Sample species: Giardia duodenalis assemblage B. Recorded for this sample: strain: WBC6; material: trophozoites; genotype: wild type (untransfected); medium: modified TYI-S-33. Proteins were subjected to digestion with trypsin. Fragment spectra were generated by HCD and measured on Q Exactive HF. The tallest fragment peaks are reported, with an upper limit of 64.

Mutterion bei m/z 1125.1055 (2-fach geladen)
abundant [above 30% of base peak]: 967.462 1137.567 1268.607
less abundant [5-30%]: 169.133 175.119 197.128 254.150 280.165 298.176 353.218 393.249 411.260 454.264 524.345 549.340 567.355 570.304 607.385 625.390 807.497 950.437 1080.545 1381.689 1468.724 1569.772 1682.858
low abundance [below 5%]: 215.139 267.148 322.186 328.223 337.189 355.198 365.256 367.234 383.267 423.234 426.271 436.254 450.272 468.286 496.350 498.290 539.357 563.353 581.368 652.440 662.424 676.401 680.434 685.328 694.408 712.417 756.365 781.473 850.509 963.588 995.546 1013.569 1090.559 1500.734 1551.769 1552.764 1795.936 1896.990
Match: GVPVTIITSLMGIPNADFTFR (confidence 99%)
Chemical formula: C103H165N25O29S
Precursor error: +1.7 ppm
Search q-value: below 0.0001
From protein: Uridine phosphorylase/ UPL-1 (QR46_0968, A0A132NY51)
Neutral mass: 2248.196 Da
Residues the ladder does not order: G1-P3, P14-N15
Marked peaks:
169.133	VP-CO internal
175.119	y1
197.128	VP internal
215.139	TI internal
254.150	b3
280.165	PVT-H2O internal
298.176	PVT internal
322.186	y2
328.223	TII internal
353.218	b4
411.260	PVTI internal
423.234	y3
426.271	a5
436.254	b5-H2O
454.264	b5
524.345	PVTII internal
539.357	a6
549.340	b6-H2O
567.355	b6
570.304	y4
625.390	PVTIIT internal
652.440	a7
662.424	b7-H2O
680.434	b7
685.328	y5
756.365	y6
781.473	b8
850.509	b9-H2O
950.437	y8-NH3
963.588	b10-H2O
967.462	y8
1080.545	y9
1137.567	y10
1268.607	y11
1381.689	y12
1468.724	y13
1551.769	y14-H2O
1552.764	y14-H2O isotope
1569.772	y14
1682.858	y15
1795.936	y16
1896.990	y17